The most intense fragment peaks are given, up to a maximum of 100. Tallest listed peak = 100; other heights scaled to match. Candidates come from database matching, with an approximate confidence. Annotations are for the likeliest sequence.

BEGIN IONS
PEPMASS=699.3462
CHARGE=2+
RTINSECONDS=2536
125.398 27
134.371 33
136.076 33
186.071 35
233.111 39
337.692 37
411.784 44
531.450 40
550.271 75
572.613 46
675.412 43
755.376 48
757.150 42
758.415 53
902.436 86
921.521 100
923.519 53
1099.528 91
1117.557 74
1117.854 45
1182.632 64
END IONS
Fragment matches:
  755.376 b8
  902.436 b9
  1117.557 b12
  1099.528 b12-H2O
  550.271 b12-H2O^2
  136.076 Imm-Y
Sequences that fit:
* GFHGISGVFAGSVY, 60%

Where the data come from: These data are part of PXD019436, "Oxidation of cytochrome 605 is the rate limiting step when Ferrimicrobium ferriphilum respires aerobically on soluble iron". This sample is of Ferrimicrobium acidiphilum DSM 19497 origin. The sample: strain: DSM 19497; material: cells. Digestion protease: trypsin. Tandem mass spectra were obtained on Orbitrap Fusion by means of HCD fragmentation.